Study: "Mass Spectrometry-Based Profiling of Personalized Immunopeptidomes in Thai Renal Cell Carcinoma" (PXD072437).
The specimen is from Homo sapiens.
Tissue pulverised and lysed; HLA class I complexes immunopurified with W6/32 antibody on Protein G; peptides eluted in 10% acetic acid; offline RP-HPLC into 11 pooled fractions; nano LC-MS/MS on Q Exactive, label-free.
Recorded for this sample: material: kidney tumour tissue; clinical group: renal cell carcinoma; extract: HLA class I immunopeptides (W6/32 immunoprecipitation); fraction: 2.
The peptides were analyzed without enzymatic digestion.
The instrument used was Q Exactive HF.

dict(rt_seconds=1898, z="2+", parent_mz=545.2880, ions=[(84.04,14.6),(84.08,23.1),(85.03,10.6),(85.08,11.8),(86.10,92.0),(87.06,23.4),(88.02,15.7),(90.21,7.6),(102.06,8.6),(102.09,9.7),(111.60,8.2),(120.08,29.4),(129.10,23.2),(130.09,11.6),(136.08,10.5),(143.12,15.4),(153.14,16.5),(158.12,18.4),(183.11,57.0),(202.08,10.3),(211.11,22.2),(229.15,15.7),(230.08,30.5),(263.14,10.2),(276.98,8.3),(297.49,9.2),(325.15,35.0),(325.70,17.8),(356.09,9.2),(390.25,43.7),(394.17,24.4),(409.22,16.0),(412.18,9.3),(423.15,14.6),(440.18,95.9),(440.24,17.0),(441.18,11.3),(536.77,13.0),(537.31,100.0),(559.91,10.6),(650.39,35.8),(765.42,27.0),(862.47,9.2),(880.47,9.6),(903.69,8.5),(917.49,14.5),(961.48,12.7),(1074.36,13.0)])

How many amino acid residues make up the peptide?
Length: 9 residues.

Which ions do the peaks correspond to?
390.25 (y(3)); 537.31 (y(4)); 650.39 (y(5)); 325.70 (y(5)^2+); 765.42 (y(6)); 440.24 (y(7)^2+); 211.11 (b(2)); 325.15 (b(3)); 440.18 (b(4)); 129.10 (y(1)-H2O); 130.09 (y(1)-NH3); 423.15 (b(4)-NH3); 84.04 (a(1)); 183.11 (a(2)); 412.18 (a(4)); 536.77 (precursor-NH3^2+); 202.08 (internal ND-CO); 230.08 (internal ND); 84.08 (immonium K-NH3); 86.10 (immonium L/I); 87.06 (immonium N); 120.08 (immonium F)

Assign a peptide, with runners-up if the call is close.
(pyro)-QVNDLFSRK
P(correct): 99%